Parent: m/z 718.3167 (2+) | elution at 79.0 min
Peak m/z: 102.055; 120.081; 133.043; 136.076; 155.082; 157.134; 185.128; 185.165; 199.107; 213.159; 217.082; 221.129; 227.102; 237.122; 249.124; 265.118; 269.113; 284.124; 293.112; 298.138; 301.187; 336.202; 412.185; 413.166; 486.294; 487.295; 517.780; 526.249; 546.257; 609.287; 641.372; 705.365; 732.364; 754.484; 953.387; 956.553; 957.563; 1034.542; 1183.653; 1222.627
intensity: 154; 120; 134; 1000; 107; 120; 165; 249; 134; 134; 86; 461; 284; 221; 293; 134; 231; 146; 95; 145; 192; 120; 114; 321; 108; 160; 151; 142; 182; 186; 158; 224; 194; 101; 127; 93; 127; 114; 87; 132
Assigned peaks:
269.113 y2
249.124 b2
412.185 b3
953.387 b8
221.129 a2
284.124 int EPG
413.166 int EPGE
526.249 int PGEEI
102.055 imm. E
120.081 imm. F
136.076 imm. Y
Shortlist: {"TFYEPGEEITYS": "favoured, 65%"}
Neutral mass: 1434.619 Da

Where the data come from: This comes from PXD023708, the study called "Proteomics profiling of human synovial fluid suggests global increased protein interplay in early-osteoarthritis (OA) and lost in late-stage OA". Sample from Homo sapiens. Sample conditions: material: synovial fluid; clinical group: knee osteoarthritis. enzyme=trypsin. Fragmentation: HCD; instrument: Q Exactive HF-X.